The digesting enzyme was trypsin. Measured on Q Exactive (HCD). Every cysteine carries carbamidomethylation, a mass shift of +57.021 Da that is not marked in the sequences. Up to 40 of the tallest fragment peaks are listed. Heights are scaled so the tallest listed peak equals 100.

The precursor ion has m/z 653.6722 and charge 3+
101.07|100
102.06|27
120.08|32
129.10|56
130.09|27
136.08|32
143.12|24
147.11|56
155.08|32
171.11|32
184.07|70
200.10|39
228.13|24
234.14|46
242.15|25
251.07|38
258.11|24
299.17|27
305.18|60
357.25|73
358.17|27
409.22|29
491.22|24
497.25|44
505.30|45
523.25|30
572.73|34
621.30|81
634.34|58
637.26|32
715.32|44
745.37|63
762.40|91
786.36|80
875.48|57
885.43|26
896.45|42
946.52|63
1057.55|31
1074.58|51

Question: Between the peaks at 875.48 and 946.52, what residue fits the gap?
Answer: With a residue mass of 71.04, alanine (A) matches the gap of 71.04.

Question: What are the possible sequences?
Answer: LGEESAQAVQAIQESIASK
Probability: 0.99

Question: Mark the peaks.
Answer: 147.11 -> y1, 234.14 -> y2, 305.18 -> y3, 505.30 -> y5, 634.34 -> y6, 762.40 -> y7, 875.48 -> y8, 946.52 -> y9, 1074.58 -> y10, 171.11 -> b2, 715.32 -> b7, 786.36 -> b8, 885.43 -> b9, 129.10 -> y1-H2O, 130.09 -> y1-NH3, 745.37 -> y7-NH3, 1057.55 -> y10-NH3, 143.12 -> a2, 200.10 -> int(AQ), 228.13 -> int(VQ), 242.15 -> int(IQ), 258.11 -> int(QE), 299.17 -> int(QAV), 358.17 -> int(SAQA), 101.07 -> imm(Q), 102.06 -> imm(E)

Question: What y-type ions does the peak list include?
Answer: y1, y2, y3, y5, y6, y7, y8, y9 and y10.